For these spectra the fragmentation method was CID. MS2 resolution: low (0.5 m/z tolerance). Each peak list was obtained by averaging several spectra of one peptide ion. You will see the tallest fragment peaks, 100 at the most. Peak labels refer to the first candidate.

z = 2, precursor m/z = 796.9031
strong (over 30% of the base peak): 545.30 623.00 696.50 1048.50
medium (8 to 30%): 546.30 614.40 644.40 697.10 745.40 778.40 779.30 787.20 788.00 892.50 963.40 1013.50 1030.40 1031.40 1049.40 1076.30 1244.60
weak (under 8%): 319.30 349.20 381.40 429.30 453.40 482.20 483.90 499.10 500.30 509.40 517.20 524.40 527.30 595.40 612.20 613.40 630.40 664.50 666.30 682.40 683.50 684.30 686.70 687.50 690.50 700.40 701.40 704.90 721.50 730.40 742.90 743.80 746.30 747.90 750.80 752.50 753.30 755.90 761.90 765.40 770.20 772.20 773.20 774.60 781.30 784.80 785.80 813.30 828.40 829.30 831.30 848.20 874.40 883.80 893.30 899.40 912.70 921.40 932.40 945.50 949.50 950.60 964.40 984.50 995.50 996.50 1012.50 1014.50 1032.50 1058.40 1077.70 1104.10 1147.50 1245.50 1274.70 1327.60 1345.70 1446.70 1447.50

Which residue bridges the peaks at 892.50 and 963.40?
Peak-to-peak difference 70.90; matches alanine (A), residue mass 71.04.

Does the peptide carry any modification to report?
Yes. Modification(s): oxidation on M8.

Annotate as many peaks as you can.
319.30: y3 +ATK | 545.30: y5 +PE | 644.40: y6 +V | 745.40: y7 +T | 892.50: y8 +M[Oxidation] | 963.40: y9 +A | 1147.50: y11 +AL | 1244.60: y12 +P | 623.00: y12++ | 696.50: y13++ +F | 349.20: b3 +SNF | 517.20: b5 +PA | 630.40: b6 +L | 701.40: b7 +A | 949.50: b9 +M[Oxidation]T | 1048.50: b10 +V | 1274.70: b12 +PE | 1345.70: b13 +A | 1446.70: b14 +T | 527.30: y5-H2O | 874.40: y8-H2O | 945.50: y9-H2O | 500.30: b5-NH3 | 684.30: b7-NH3 | 831.30: b8-NH3 | 932.40: b9-NH3 | 1030.40: b10-H2O | 1031.40: b10-NH3 | 1327.60: b13-H2O | 921.40: a9 | 546.30: y5 isotope | 746.30: y7 isotope | 964.40: y9 isotope | 1032.50: b10-NH3 isotope | 1049.40: b10 isotope | 1245.50: y12 isotope | 1447.50: b14 isotope

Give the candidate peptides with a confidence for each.
SNFPALAM[Oxidation]TVPEATK, secure, 99%

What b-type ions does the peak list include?
b3, b5, b6, b7, b9, b10, b12, b13 and b14.

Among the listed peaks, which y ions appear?
y3, y5, y6, y7, y8, y9, y11, y12 and y13.